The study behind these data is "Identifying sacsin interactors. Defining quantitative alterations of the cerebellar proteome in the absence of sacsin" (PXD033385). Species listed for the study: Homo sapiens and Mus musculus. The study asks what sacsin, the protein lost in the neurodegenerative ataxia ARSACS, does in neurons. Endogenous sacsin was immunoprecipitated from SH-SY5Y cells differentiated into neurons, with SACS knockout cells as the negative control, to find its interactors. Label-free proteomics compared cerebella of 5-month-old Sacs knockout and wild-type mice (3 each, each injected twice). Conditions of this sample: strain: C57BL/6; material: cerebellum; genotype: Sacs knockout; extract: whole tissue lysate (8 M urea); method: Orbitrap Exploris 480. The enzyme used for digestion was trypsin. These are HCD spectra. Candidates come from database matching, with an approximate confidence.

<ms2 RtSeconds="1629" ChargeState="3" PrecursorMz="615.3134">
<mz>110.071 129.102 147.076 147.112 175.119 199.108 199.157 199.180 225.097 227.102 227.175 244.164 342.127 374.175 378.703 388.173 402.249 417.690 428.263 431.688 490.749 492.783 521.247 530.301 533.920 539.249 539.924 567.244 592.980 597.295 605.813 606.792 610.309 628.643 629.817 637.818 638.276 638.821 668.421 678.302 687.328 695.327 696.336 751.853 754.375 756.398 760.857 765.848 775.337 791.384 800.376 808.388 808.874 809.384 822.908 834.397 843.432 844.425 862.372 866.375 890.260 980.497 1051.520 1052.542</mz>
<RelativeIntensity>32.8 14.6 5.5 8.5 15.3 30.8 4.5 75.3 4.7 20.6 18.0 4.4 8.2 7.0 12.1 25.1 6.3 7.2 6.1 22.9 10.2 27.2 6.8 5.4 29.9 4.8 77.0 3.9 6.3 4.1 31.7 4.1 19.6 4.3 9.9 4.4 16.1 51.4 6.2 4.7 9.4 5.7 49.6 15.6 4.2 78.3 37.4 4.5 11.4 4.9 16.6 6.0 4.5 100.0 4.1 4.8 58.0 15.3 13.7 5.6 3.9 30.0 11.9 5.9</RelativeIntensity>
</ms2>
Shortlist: {"LIPEDGPAAHSPEQVQR": "99%"}
Modifications: none; Calculated mass: 1842.9224 Da; Mass error: -2.2 ppm; Neutral mass: 1842.918 Da
Fragment matches:
imm(H) 110.07
y1 175.12
int(PE-CO) 199.11
a2 199.18
int(HS) 225.10
int(PE) 227.10
b2 227.18
int(PED) 342.13
y6(2+) 378.70
y3 402.25
y8(2+) 490.75
y4 530.30
y15(3+) 539.92
int(PEDGPA) 567.24
y11(2+) 610.31
y12-H2O(2+) 629.82
y12(2+) 638.82
y13-H2O(2+) 687.33
y13(2+) 696.34
y14-H2O(2+) 751.85
y6 756.40
y14(2+) 760.86
y15-H2O(2+) 800.38
y15(2+) 809.38
y7 843.43
y8 980.50
y9 1051.52